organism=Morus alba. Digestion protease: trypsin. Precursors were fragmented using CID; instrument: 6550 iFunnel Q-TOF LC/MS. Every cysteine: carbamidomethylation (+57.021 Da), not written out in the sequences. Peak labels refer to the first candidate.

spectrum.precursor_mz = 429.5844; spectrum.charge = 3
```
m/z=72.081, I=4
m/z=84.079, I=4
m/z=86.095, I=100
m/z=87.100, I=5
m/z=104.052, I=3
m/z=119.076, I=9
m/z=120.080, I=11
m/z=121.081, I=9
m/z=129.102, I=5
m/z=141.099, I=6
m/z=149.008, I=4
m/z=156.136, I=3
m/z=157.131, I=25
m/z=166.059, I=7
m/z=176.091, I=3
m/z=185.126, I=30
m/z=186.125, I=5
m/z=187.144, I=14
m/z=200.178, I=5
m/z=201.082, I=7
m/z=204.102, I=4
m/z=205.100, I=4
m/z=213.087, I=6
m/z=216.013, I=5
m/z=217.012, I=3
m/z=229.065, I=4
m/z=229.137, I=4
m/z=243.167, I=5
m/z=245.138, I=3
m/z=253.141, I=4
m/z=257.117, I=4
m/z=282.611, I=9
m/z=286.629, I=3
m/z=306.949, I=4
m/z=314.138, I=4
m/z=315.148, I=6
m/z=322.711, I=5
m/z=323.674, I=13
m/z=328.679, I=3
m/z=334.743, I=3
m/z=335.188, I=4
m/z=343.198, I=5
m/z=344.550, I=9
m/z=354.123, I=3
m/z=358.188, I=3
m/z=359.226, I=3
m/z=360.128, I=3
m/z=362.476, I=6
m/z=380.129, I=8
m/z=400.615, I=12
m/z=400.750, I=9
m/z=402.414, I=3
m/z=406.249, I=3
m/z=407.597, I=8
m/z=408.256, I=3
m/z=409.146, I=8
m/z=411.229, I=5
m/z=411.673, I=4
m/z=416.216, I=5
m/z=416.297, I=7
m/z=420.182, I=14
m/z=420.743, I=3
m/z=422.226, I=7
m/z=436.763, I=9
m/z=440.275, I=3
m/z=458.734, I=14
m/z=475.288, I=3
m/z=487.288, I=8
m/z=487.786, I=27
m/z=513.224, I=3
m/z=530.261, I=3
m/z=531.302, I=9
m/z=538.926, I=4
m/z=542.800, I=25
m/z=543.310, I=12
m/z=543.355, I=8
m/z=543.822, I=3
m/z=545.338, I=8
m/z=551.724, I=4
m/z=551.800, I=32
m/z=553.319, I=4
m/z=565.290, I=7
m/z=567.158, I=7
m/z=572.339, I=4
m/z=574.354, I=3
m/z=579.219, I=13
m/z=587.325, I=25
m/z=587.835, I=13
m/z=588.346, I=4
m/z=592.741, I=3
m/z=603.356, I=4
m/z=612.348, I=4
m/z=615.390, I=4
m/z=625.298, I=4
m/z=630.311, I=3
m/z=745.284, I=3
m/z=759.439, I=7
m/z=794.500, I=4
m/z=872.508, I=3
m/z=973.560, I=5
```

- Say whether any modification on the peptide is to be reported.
  None to report.

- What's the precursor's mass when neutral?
  Neutral mass = 3 × (m/z − 1.00728) = 1285.731 Da.

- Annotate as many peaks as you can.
  y5(2+) (322.71); y6 +D (759.44); y7 +L (872.51); y7(2+) (436.76); y8 +T (973.56); y8(2+) (487.29); y9(2+) +E (551.80); y10(2+) +A (587.33); b2 +LA (185.13); y9-H2O(2+) (542.80); a2 (157.13); immonium V (72.08); immonium K-NH3 (84.08); immonium L/I (86.10); immonium L/I M+1 (87.10)

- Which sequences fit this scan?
  LAETLDIEVKR [0.95]